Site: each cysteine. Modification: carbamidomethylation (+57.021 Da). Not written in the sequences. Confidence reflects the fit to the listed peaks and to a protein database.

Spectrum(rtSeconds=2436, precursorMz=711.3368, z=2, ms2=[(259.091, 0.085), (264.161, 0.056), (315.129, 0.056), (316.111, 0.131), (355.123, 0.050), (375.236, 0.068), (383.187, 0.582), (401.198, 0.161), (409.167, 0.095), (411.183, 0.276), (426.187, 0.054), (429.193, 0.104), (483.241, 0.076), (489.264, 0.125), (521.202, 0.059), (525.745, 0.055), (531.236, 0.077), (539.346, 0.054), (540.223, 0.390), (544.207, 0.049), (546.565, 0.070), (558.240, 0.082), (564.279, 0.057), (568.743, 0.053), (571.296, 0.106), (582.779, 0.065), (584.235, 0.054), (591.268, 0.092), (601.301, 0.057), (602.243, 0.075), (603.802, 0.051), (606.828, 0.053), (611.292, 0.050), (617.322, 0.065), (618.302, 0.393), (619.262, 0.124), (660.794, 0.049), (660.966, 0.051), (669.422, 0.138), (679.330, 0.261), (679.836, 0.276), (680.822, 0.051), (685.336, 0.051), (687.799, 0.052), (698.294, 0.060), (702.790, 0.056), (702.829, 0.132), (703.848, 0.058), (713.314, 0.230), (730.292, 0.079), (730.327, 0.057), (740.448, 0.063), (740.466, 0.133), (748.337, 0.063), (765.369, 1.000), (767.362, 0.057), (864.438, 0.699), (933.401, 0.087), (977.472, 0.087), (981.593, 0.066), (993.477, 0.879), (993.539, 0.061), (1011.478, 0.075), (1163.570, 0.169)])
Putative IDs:
* EEGIEVFEDQVK | 99%
Chemical formula: C62H96N14O24
Precursor mass error: -9.2 ppm
Bond coverage: 7 of 11
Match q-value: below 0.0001
Order not shown by the fragments: D9-K12
Peak assignments: 259.091 = b2, 316.111 = b3, 383.187 = y6²⁺, 401.198 = a4, 411.183 = b4-H2O, 429.193 = b4, 489.264 = y4, 540.223 = b5-H2O, 558.240 = b5, 618.302 = y5, 702.829 = precursor-NH3²⁺, 748.337 = y6-NH3, 765.369 = y6, 864.438 = y7, 933.401 = b8, 993.477 = y8, 1163.570 = y10

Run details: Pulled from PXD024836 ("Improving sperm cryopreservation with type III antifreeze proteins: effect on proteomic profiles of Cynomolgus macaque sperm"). Sample details: organism: Macaca fascicularis; material: sperm. The sample was digested using trypsin. The data come from timsTOF Pro.